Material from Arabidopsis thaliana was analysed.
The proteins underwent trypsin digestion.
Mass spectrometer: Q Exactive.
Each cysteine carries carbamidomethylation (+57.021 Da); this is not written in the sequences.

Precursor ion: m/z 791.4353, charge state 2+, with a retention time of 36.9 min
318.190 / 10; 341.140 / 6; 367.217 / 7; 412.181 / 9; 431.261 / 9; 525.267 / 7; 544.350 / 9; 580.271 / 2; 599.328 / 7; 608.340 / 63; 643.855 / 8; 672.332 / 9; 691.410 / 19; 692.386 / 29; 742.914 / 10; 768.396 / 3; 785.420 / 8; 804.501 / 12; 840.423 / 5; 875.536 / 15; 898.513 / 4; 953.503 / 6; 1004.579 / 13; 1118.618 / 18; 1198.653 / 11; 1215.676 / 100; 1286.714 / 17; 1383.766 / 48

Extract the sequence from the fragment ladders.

The neutral mass of the precursor (m/z 791.4353, 2+) is 1580.856 Da.

For the y series, read from the C-terminus and start from water plus a proton (19.018):
y ion 431.261: +412.243 = an open gap
y ion 544.350: +113.089 = L/I
y ion 691.410: +147.060 = F
y ion 804.501: +113.091 = L/I
y ion 875.536: +71.035 = A
y ion 1004.579: +129.043 = E
y ion 1118.618: +114.039 = N
y ion 1215.676: +97.058 = P
y ion 1286.714: +71.038 = A
y ion 1383.766: +97.052 = P
Spacing between the final y ion and MH+: 198.10 = maybe P + T; order not shown

Sequence with mass gaps: <198.10>PAPNEALFL<412.243>. I and L are not distinguished.

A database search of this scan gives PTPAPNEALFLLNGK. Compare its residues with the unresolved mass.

198.10: PT, 198.100 by calculation
412.243: LNGK, 412.243 by calculation
Peptide mass: 1580.856 Da (calculated).

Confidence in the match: confident
Peaks accounted for:
y4+ 431.26
y5+ 544.35
y6+ 691.41
y7+ 804.50
y8+ 875.54
y9+ 1004.58
y10+ 1118.62
y11+ 1215.68
y11++ 608.34
y12+ 1286.71
y12++ 643.86
y13+ 1383.77
y13++ 692.39
y14++ 742.91
y11-NH3+ 1198.65
y11-H2O++ 599.33
internal APNE 412.18
internal PNEAL 525.27
internal PAPNEA 580.27
internal PNEALF 672.33